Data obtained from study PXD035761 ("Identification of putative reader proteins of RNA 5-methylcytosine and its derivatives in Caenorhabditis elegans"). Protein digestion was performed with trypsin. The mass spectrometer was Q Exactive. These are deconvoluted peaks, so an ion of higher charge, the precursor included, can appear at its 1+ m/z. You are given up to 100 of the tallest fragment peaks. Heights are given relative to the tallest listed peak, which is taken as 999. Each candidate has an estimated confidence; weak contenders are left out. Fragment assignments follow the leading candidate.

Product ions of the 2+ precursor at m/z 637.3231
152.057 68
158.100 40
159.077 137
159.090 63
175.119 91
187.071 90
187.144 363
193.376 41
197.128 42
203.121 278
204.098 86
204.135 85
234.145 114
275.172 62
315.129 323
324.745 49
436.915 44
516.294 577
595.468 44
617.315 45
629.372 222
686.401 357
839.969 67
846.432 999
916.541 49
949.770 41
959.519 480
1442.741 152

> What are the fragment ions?
y1 +R: 175.119
y4 +PIM: 516.294
y5 +L: 629.372
y6 +G: 686.401
y7 +C(cam): 846.432
y8 +I: 959.519
b2 +DA: 187.071
b3 +Q: 315.129
a2: 159.077

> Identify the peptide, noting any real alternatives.
1. DAQIC(cam)GLPIMR, 99%

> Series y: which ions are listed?
y1, y4, y5, y6, y7 and y8.

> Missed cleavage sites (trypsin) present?
No missed cleavages.